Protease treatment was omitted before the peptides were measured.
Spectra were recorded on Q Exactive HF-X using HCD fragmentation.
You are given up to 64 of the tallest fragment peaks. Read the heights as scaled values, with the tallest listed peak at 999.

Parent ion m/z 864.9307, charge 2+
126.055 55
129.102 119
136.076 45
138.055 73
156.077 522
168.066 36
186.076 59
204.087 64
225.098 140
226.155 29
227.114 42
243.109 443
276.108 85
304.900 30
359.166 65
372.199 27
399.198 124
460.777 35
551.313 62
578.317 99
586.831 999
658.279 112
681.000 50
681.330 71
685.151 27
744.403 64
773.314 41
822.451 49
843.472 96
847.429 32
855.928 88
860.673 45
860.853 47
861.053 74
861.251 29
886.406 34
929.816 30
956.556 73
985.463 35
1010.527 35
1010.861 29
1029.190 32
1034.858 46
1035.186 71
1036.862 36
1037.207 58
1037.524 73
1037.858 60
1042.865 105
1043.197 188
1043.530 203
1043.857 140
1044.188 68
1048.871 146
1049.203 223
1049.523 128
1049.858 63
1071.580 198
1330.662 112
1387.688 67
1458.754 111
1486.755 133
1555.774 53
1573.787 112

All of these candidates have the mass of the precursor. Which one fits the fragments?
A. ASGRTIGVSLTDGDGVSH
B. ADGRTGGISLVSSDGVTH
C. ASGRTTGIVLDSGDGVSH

Final answer: C, ASGRTTGIVLDSGDGVSH. Matches among the b and y ions: 8 for A, 2 for B and 16 for C.

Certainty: 0.99
Peak labels: 156.077 is y1 | 243.109 is y2 | 1071.580 is b11 | 225.098 is y2-18 | 1486.755 is b16 | 399.198 is y4 | 1330.662 is b14 | 658.279 is y7 | 1573.787 is b17 | 1458.754 is a16 | 843.472 is b9 | 855.928 is p-18^2 | 956.556 is b10 | 1387.688 is b15 | 744.403 is b8 | 1555.774 is b17-18 | 773.314 is y8 | 985.463 is y10 | 886.406 is y9 | 372.199 is b4